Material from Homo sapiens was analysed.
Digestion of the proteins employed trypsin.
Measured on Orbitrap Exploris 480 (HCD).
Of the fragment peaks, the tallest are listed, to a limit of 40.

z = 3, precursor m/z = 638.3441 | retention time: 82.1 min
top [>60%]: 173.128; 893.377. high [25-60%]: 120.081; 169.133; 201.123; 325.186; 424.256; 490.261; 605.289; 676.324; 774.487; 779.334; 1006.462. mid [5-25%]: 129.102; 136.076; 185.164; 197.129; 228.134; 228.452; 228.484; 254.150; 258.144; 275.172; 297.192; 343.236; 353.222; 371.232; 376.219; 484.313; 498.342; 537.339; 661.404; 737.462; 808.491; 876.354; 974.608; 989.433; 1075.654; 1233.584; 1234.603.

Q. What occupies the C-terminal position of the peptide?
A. Lysine, written K.

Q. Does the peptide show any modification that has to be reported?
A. No, none to report.

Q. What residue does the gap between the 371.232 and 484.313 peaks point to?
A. Difference 113.081, in line with leucine or isoleucine (L/I) (residue mass 113.084).

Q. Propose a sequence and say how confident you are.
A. ISLGLPVGAVINCADNTGAK - almost certain

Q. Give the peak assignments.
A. y1-H2O at 129.102; internal-PV-CO at 169.133; a2 at 173.128; internal-PV at 197.129; b2 at 201.123; internal-IN at 228.134; internal-PVG at 254.150; y3-NH3 at 258.144; y3 at 275.172; internal-PVGA at 325.186; a4 at 343.236; b4 at 371.232; y4 at 376.219; internal-PVGAV at 424.256; b5 at 484.313; y5 at 490.261; internal-PVGAVI at 537.339; y6 at 605.289; y7 at 676.324; b8 at 737.462; y8 at 779.334; b9 at 808.491; y9-NH3 at 876.354; y9 at 893.377; y10-NH3 at 989.433; y10 at 1006.462; y13 at 1233.584
Likely also present: TVTSILYPLLR, 2+, precursor 638.39. Ions: y4 at 498.342; y5 at 661.404; y6 at 774.487; y8 at 974.608; y9 at 1075.654